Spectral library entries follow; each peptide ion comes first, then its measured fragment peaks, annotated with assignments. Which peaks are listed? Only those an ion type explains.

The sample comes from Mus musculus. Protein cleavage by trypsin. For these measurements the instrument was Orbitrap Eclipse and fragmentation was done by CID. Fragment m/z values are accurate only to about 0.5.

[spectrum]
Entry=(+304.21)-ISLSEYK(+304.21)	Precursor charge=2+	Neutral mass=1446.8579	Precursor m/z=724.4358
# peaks
390.30:17 a1
418.43:55 b1
451.50:25 y1
505.37:22 b2
590.58:7 a3
600.52:8 b3-H2O
614.40:30 y2
618.46:20 b3
705.45:12 b4
715.43:28 precursor-H2O^2
743.40:11 y3
806.49:3 a5
830.41:46 y4
831.47:4 y4 iso1
834.53:34 b5
835.57:4 b5 iso1
943.57:20 y5
969.59:4 a6
997.55:35 b6
1012.62:6 y6-H2O
1030.52:100 y6
1031.47:13 y6 iso1
Assignment confidence: 0.99

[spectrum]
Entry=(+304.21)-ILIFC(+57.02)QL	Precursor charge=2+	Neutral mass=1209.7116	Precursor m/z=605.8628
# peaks
260.08:4 y2
418.35:10 b1
514.40:8 b2-NH3
531.31:12 b2
567.12:35 y4
596.76:58 precursor-H2O^2
644.53:100 b3
791.50:64 b4
793.44:8 y6
951.60:30 b5
Assignment confidence: 0.95

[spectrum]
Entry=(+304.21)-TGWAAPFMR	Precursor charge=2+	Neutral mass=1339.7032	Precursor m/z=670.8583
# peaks
289.12:5 y2-NH3
406.39:17 b1
533.37:32 y4-NH3
550.36:27 y4
621.49:19 y5 or a3
649.64:15 b3
661.95:32 precursor-H2O^2
692.47:18 y6
720.45:25 b4
791.50:100 b5
878.51:10 y7
935.51:44 y8
1035.57:16 b7
1166.54:25 b8
Assignment confidence: 0.99

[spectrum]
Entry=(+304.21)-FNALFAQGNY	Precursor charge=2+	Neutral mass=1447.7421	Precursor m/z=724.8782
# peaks
353.04:13 y3
481.19:10 y4
535.28:7 y5-NH3
552.38:25 y5
637.43:11 b3
715.82:40 precursor-H2O^2
750.47:79 b4
751.28:7 b4 iso1
897.52:100 b5
898.70:9 b5 iso1
968.53:60 b6
1096.56:61 b7
Assignment confidence: 0.99